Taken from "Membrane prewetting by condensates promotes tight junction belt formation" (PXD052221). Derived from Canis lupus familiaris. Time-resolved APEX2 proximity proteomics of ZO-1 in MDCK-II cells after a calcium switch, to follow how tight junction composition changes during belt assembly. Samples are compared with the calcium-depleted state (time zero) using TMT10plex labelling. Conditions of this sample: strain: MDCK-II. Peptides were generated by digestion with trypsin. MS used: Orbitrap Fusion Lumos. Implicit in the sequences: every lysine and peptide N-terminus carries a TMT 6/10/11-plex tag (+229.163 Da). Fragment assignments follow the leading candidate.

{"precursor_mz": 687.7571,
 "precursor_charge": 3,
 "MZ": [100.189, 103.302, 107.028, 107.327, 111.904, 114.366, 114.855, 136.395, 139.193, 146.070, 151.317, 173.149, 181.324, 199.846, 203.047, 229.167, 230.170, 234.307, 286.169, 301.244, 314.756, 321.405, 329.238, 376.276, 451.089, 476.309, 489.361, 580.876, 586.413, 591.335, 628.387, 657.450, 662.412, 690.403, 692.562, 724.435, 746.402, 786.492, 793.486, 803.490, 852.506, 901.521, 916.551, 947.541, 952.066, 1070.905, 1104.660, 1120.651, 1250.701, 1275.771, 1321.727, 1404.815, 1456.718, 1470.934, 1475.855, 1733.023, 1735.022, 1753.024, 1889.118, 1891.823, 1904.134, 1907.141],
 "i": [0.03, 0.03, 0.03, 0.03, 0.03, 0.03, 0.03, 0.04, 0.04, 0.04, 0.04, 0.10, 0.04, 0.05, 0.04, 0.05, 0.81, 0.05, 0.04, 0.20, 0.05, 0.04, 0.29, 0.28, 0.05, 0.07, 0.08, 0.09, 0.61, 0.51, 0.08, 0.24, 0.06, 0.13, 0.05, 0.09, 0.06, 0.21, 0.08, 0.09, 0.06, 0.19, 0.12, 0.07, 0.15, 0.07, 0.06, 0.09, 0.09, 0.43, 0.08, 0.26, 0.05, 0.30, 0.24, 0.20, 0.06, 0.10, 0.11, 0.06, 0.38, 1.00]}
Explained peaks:
  230.17 whole tag
  586.41 y3
  591.34 b3
  1275.77 b7
  1470.93 y9
  329.24 b1
  376.28 y1
  1404.82 b8
  657.45 y4
  1475.86 b9
  786.49 y5
  1733.02 y11
  301.24 a1
  901.52 y6
  690.40 b4
  580.88 b6(2+)
  803.49 b5
  489.36 y2
  793.49 y10(2+)
  476.31 b2
  662.41 a4
Best candidate: VFDVLKDEAPLK - very high, 99%
Molecular formula: C88[13C]12H164N17[15N]3O25
Cleavages seen: 11 of 11
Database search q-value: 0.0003
Measured neutral mass: 2060.249 Da
Residues whose order the peaks leave open: none